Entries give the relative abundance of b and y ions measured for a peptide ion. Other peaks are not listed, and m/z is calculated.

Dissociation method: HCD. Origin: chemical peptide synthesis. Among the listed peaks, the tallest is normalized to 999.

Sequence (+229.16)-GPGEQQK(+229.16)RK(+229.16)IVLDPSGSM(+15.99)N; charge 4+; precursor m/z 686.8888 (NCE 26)
608.234; 208 y6+
713.107; 999 b13+++
774.468; 42 b15+++
793.476; 83 b16+++
822.486; 83 b17+++
871.498; 42 b18+++

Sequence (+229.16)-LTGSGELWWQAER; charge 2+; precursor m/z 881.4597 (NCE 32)
175.119; 859 y1+
304.162; 70 y2+
343.254; 999 b1+
375.199; 150 y3+
444.302; 370 b2+
501.323; 150 b3+
503.257; 160 y4+
588.355; 160 b4+
645.377; 100 b5+
689.337; 220 y5+
774.419; 619 b6+
875.416; 210 y6+
887.504; 729 b7+
988.500; 330 y7+
1073.583; 679 b8+
1117.542; 60 y8+
1174.564; 170 y9+
1259.662; 200 b9+
1261.596; 120 y10+
1318.617; 390 y11+
1387.721; 130 b10+
1419.665; 899 y12+
1458.758; 80 b11+
1587.800; 210 b12+

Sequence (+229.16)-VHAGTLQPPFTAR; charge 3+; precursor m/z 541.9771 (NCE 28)
175.119; 40 y1+
233.652; 40 b2++
246.156; 10 y2+
269.171; 30 b3++
296.166; 70 y5++
297.682; 90 b4++
329.239; 20 b1+
344.692; 509 y6++
347.204; 10 y3+
348.206; 300 b5++
404.748; 210 b6++
466.298; 80 b2+
468.777; 589 b7++
494.272; 20 y4+
517.303; 10 b8++
537.335; 50 b3+
591.325; 220 y5+
594.356; 50 b4+
688.378; 999 y6+
695.404; 100 b5+
808.488; 130 b6+
816.436; 130 y7+
929.520; 30 y8+
936.546; 120 b7+

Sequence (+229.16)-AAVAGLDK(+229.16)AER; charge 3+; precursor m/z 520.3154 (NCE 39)
175.119; 999 y1+
301.207; 320 b1+
304.162; 50 y2+
366.732; 979 y4++
372.244; 420 b2+
375.199; 50 y3+
424.245; 80 y5++
471.313; 490 b3+
509.298; 80 y7++
542.350; 260 b4+
544.817; 70 y8++
592.874; 240 b8++
594.351; 120 y9++
599.371; 420 b5+
628.392; 120 b9++
629.869; 170 y10++
692.914; 360 b10++
712.456; 70 b6+
732.457; 90 y4+
827.482; 290 b7+
847.484; 50 y5+
1017.589; 60 y7+
1088.626; 80 y8+

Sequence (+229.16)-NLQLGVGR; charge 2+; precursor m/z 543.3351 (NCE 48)
175.119; 669 y1+
232.140; 170 y2+
315.190; 20 y6++
331.209; 70 y3+
344.213; 999 b1+
388.230; 200 y4+
457.297; 549 b2+
501.314; 130 y5+
585.356; 619 b3+
629.373; 50 y6+
698.440; 110 b4+
742.457; 70 y7+
755.461; 180 b5+

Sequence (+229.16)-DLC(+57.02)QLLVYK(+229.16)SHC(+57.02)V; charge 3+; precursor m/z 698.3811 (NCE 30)
278.117; 270 y2+
345.197; 120 b1+
415.176; 220 y3+
430.237; 490 y5++
458.281; 150 b2+
502.208; 300 y4+
511.768; 360 y6++
561.302; 270 y7++
618.312; 210 b3+
674.386; 90 y9++
746.370; 509 b4+
796.468; 999 b9++
839.984; 579 b10++
859.455; 879 b5+
908.513; 310 b11++
972.539; 380 b6+
1022.529; 589 y6+
1071.607; 190 b7+
1121.598; 400 y7+
1234.682; 130 y8+

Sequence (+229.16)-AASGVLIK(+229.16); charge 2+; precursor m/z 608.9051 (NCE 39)
301.207; 649 b1+
372.244; 450 b2+
376.276; 999 y1+
459.276; 280 b3+
489.360; 509 y2+
516.298; 450 b4+
602.444; 539 y3+
615.366; 849 b5+
701.512; 120 y4+
728.450; 819 b6+
758.534; 240 y5+
841.534; 410 b7+
845.566; 300 y6+
916.603; 330 y7+

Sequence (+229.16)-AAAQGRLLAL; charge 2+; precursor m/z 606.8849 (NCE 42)
132.102; 230 y1+
203.139; 359 y2+
301.207; 730 b1+
316.223; 38 y3+
372.244; 640 b2+
392.735; 986 b6++
443.282; 999 b3+
449.277; 179 b7++
505.819; 359 b8++
541.338; 141 b9++
571.340; 807 b4+
585.408; 51 y5+
628.362; 295 b5+
642.430; 256 y6+
770.488; 128 y7+
841.525; 192 y8+
897.547; 38 b7+
912.562; 397 y9+